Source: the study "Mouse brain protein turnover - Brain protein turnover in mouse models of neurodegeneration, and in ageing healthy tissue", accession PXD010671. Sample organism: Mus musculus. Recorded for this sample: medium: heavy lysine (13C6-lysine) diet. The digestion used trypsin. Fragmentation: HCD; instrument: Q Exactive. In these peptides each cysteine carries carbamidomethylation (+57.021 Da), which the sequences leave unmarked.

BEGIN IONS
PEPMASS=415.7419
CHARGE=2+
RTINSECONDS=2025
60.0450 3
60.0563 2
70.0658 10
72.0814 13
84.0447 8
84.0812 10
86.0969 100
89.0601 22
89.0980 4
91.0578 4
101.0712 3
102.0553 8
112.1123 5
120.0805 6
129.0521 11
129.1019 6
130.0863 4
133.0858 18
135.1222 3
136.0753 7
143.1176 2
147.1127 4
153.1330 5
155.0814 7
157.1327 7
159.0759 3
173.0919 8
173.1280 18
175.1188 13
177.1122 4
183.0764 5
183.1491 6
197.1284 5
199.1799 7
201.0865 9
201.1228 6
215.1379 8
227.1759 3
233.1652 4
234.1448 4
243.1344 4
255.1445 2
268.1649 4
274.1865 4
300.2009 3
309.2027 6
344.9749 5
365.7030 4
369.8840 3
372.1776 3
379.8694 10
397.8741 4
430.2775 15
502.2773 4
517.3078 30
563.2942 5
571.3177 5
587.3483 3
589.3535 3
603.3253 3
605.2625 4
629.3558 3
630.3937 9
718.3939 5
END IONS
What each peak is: 175.1188 -> y1; 274.1865 -> y2; 430.2775 -> y4; 517.3078 -> y5; 630.3937 -> y6; 201.0865 -> b2; 183.0764 -> b2-H2O; 102.0553 -> a1; 173.0919 -> a2; 173.1280 -> int LS-CO; 201.1228 -> int LS; 60.0450 -> Imm-S; 72.0814 -> Imm-V; 84.0447 -> Imm-E-H2O; 86.0969 -> Imm-L/I
Likeliest peptide: EALSGVVR, probability 99%
Formula: C35H63N11O12
Calculated mass: 829.4658 Da
Mass error: +4.2 ppm
Share of listed intensity explained: 48%
Organism: Mus musculus
Measured neutral mass: 829.469 Da